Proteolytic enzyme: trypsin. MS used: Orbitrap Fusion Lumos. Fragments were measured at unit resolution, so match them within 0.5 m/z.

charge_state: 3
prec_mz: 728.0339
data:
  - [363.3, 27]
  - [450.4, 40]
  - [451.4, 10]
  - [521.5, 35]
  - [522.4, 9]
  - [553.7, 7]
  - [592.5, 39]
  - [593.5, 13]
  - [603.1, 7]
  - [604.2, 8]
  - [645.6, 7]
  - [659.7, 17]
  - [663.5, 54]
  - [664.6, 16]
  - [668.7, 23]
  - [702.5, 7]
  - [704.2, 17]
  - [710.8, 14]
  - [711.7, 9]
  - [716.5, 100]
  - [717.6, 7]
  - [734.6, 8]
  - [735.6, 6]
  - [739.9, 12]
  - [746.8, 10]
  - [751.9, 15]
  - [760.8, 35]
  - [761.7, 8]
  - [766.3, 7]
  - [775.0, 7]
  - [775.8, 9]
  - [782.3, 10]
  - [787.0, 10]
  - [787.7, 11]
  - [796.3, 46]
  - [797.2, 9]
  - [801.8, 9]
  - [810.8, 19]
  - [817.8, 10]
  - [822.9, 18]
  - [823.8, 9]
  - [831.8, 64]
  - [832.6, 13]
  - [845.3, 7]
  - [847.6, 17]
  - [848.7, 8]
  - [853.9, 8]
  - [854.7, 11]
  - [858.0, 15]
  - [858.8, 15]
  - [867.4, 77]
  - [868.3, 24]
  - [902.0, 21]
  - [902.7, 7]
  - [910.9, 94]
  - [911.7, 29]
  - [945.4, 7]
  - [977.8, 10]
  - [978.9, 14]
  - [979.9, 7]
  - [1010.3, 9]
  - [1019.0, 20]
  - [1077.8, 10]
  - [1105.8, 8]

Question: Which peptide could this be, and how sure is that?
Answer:
1. YRDEVSELITELAAAASSEK: 0.99

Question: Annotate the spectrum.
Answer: 363.3 [y3]; 450.4 [y4]; 451.4 [y4 isotope]; 521.5 [y5]; 522.4 [y5 isotope]; 553.7 [b9^2]; 592.5 [y6]; 593.5 [y6 isotope]; 604.2 [b10^2]; 659.7 [b11-H2O^2]; 663.5 [y7]; 664.6 [y7 isotope]; 668.7 [b11^2]; 734.6 [y8]; 760.8 [y15^2 or b13^2]; 796.3 [b14^2]; 831.8 [b15^2]; 847.6 [y9]; 848.7 [y9 isotope]; 867.4 [b16^2]; 910.9 [b17^2]; 1010.3 [y19^2]; 1019.0 [b19^2]; 1077.8 [y11 or a9]; 1105.8 [b9]

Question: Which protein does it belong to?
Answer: Uncharacterized protein (SELMODRAFT_166437, D8QYR7), residues 179 to 198; it is shared, with other genes numbering 1.

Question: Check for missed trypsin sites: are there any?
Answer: 1 skipped, after R2.

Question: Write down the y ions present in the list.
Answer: y3, y4, y5, y6, y7, y8, y9 and y19.

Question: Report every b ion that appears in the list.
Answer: b9, b10, b11, b14, b15, b16, b17 and b19.